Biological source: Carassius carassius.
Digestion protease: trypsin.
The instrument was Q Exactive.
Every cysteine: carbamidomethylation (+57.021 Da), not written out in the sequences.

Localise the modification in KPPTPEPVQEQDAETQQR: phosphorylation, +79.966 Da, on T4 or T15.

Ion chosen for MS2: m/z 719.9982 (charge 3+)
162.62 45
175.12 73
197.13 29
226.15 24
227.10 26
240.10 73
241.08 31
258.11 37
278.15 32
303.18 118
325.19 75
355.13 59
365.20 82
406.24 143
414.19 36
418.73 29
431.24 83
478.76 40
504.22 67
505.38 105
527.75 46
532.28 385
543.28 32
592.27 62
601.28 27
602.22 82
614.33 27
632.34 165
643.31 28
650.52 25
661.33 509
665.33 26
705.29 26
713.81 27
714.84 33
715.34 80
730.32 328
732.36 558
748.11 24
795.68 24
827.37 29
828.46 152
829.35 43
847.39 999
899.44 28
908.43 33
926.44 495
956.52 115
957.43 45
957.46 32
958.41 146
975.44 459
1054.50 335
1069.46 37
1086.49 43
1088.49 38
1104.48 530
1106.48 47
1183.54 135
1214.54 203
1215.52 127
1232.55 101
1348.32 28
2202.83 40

A modification at T4 accounts for y6 at 732.36, y7 at 847.39 and y9 at 1104.48, whereas one at T15 does not. It is on T4, making the peptide KPPT[+79.9663]PEPVQEQDAETQQR.

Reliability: confident
Fragment matches:
175.12 → y1
197.13 → PV internal
226.15 → b2
227.10 → PE internal
240.10 → QE-H2O internal
258.11 → QE internal
303.18 → y2
325.19 → PVQ internal
365.20 → b7-H3PO4++
406.24 → b4-H3PO4
414.19 → b7++
431.24 → y3
478.76 → b9-H3PO4++
504.22 → b4
527.75 → b9++
532.28 → y4
543.28 → b10-H3PO4++
592.27 → b10++
601.28 → b5
602.22 → PPT[+79.9663]PE internal
632.34 → b6-H3PO4
643.31 → y5-H2O
661.33 → y5
705.29 → b12-NH3++
713.81 → b12++
714.84 → y12++
715.34 → y6-NH3
730.32 → b6
732.36 → y6
827.37 → b7
828.46 → b8-H3PO4
847.39 → y7
908.43 → b8-H2O
926.44 → b8
956.52 → b9-H3PO4
957.43 → y8-H2O
975.44 → y8
1054.50 → b9
1086.49 → y9-H2O
1104.48 → y9
1183.54 → b10
1214.54 → y10-H2O
1215.52 → y10-NH3
1232.55 → y10